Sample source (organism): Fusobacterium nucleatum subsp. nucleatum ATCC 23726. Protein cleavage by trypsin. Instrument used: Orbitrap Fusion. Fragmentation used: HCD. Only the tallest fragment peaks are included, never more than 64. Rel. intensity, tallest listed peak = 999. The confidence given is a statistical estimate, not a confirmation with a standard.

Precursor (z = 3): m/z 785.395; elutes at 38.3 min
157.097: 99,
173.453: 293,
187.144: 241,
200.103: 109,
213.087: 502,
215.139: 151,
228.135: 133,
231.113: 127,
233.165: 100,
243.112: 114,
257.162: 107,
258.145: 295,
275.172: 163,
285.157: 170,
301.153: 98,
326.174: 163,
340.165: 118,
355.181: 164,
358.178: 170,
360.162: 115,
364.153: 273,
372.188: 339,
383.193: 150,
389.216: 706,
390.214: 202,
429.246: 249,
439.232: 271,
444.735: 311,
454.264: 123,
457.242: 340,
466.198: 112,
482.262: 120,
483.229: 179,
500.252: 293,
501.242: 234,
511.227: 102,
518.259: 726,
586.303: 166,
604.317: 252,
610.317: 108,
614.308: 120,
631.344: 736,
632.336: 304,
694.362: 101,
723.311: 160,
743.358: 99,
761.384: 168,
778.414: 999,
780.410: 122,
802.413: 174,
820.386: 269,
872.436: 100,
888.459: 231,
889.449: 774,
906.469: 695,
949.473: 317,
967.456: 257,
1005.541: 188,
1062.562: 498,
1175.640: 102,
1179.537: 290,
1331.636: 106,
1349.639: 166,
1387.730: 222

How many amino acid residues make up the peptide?
Its length is 22 residues.

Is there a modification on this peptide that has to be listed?
None.

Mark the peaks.
* 275.172 = y2+ +QK
* 389.216 = y3+ +N
* 518.259 = y4+ +E
* 631.344 = y5+ +L
* 778.414 = y6+ +F
* 906.469 = y7+ +Q
* 1005.541 = y8+ +V
* 1062.562 = y9+ +G
* 1175.640 = y10+ +L
* 1387.730 = y12+ +PD
* 694.362 = y12++
* 949.473 = y16++
* 200.103 = b3+ +AGA
* 301.153 = b4+ +T
* 358.178 = b5+ +G
* 457.242 = b6+ +V
* 604.317 = b7+ +F
* 820.386 = b9+ +TD
* 967.456 = b10+ +F
* 1179.537 = b12+ +PD
* 1349.639 = b14+ +LG
* 257.162 = y2-H2O+
* 258.145 = y2-NH3+
* 372.188 = y3-NH3+
* 500.252 = y4-H2O+
* 761.384 = y6-NH3+
* 888.459 = y7-H2O+
* 889.449 = y7-NH3+
* 444.735 = y7-H2O++
* 340.165 = b5-H2O+
* 439.232 = b6-H2O+
* 586.303 = b7-H2O+
* 1331.636 = b14-H2O+
* 429.246 = a6+
* 157.097 = int(GV)
* 213.087 = int(PD)
* 228.135 = int(VQ)
* 285.157 = int(GVQ)
* 326.174 = int(PDL)
* 364.153 = int(FTD)
* 383.193 = int(PDLG)
* 482.262 = int(PDLGV)

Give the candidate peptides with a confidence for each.
AGATGVFTDFPDLGVQFLENQK (0.99)

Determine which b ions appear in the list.
b3, b4, b5, b6, b7, b9, b10, b12 and b14.